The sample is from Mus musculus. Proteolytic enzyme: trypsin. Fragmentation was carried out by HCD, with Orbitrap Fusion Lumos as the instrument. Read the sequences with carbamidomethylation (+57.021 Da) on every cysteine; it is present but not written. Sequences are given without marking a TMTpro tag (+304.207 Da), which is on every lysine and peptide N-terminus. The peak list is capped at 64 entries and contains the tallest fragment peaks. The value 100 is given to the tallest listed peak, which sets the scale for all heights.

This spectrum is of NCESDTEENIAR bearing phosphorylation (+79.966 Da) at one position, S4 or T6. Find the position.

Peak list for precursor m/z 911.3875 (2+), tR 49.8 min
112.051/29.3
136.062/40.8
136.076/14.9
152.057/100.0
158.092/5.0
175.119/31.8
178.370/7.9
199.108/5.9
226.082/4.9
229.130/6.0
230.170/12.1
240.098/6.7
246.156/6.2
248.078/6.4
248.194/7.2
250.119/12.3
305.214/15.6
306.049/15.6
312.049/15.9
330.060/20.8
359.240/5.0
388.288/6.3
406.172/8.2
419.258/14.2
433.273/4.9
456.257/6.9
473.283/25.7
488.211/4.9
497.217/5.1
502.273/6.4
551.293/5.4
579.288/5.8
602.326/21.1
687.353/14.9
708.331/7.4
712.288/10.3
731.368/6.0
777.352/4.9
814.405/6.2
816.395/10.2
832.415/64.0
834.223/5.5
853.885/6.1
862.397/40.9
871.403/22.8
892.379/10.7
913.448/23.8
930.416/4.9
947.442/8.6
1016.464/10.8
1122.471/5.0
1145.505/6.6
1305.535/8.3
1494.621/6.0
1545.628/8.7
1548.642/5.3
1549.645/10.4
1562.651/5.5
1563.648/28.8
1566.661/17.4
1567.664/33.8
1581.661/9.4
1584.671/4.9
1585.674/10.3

The peptide is NCES[+79.9663]DTEENIAR, with the modification on S4. There is a fit between y7 at 832.415 and y8 at 947.442 and S4, and none between y7 at 832.415 and y8 at 947.442 and T6.

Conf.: 0.99
Fragment assignments: y1 = 175.119; y2 = 246.156; y3 = 359.240; y4 = 473.283; y5 = 602.326; y6 = 731.368; y7 = 832.415; y8 = 947.442; b1 = 419.258; b2 = 579.288; b3 = 708.331; y1-NH3 = 158.092; y2-NH3 = 229.130; y4-NH3 = 456.257; y7-H2O = 814.405; y8-NH3 = 930.416; y9-H3PO4 = 1016.464; y10-H3PO4 = 1145.505; y11-H3PO4 = 1305.535; b4-H3PO4 = 777.352; b5-H3PO4 = 892.379; b7-H3PO4 = 1122.471; a2 = 551.293; parent-H3PO4^2 = 862.397; whole tag = 305.214